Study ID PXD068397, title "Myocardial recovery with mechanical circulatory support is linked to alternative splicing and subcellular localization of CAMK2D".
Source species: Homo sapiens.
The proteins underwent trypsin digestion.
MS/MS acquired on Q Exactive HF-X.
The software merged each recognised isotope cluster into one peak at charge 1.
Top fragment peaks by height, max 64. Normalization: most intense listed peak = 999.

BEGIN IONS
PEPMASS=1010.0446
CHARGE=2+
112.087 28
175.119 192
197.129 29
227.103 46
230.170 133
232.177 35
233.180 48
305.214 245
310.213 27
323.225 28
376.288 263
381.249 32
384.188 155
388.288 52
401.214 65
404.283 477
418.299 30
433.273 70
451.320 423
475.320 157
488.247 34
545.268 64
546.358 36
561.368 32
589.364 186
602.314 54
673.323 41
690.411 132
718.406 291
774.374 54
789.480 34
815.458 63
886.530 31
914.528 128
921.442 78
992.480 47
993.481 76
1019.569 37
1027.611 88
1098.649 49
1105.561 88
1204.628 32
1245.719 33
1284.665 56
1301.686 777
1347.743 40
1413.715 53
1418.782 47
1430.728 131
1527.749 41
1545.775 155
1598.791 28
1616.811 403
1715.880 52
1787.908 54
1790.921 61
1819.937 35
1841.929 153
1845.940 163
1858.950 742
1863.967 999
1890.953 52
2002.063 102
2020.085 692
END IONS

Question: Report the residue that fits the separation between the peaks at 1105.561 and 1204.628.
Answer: The spacing of 99.067 matches valine (V), whose residue mass is 99.068.

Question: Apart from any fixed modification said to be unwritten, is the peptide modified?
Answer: Yes, the peptide is modified: a TMTpro tag on the N-terminus.

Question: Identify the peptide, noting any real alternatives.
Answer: [TMTpro]-VANEPVLAFTQGSPER (confident)

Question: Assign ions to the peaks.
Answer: 112.087 -> Imm-R-NH3, 175.119 -> y1, 197.129 -> internal PV, 227.103 -> internal EP, 305.214 -> whole tag, 310.213 -> internal PVL, 376.288 -> a1, 381.249 -> internal PVLA, 384.188 -> y3-NH3, 401.214 -> y3, 404.283 -> b1, 475.320 -> b2, 488.247 -> y4, 545.268 -> y5, 561.368 -> a3, 589.364 -> b3, 673.323 -> y6, 690.411 -> a4, 718.406 -> b4, 774.374 -> y7, 815.458 -> b5, 886.530 -> a6, 914.528 -> b6, 921.442 -> y8, 992.480 -> y9, 1027.611 -> b7, 1098.649 -> b8, 1105.561 -> y10, 1204.628 -> y11, 1245.719 -> b9, 1284.665 -> y12-NH3, 1301.686 -> y12, 1430.728 -> y13, 1527.749 -> y14-NH3, 1598.791 -> y15-NH3

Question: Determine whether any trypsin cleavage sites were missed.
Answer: No missed sites.

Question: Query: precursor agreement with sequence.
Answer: The theoretical m/z is 1010.0451, which gives an error of -0.5 ppm.